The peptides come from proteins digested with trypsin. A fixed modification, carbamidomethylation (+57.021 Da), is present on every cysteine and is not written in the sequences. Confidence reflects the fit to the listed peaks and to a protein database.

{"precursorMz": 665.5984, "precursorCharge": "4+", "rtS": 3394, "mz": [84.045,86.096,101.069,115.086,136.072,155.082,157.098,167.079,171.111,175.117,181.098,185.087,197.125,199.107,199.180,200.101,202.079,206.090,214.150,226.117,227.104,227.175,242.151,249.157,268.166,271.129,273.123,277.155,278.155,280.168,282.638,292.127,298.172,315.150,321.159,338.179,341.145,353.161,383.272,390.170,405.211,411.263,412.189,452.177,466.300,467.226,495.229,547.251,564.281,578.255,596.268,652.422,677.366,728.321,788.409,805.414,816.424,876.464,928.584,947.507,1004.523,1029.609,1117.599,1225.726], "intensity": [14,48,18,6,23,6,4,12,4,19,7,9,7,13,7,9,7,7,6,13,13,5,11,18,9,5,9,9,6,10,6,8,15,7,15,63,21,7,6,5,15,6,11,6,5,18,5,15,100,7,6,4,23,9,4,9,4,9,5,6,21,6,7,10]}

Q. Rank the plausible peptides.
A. LYQPQDATTNPSLILGAAQIPEYR
Confidence: 99%

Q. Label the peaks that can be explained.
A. immonium E-H2O = 84.045, immonium L/I = 86.096, immonium Q = 101.069, internal-LG = 171.111, y1 = 175.117, internal-PE-CO = 199.107, internal-LI-CO = 199.180, internal-AQ = 200.101, internal-QP = 226.117, internal-PE = 227.104, internal-LI = 227.175, internal-QI = 242.151, a2 = 249.157, b2 = 277.155, internal-PSL-H2O = 280.168, y4^2 = 282.638, internal-YQ = 292.127, internal-PSL = 298.172, y2-NH3 = 321.159, y2 = 338.179, internal-PQD = 341.145, internal-PEY = 390.170, b3 = 405.211, internal-PSLI = 411.263, internal-PQDA = 412.189, y3 = 467.226, y4-NH3 = 547.251, y4 = 564.281, y5 = 677.366, b6-NH3 = 728.321, y6-NH3 = 788.409, y6 = 805.414, y7 = 876.464, y8 = 947.507, y9 = 1004.523, y10 = 1117.599

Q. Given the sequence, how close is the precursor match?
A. Against the calculated m/z of 665.5986, the error is -0.3 ppm.

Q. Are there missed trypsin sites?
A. Zero missed sites.

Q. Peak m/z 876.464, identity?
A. The signal at m/z 876.464 is annotated y7: the last 7 residues (AQIPEYR), charge 1+.

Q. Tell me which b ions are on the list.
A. b2 and b3.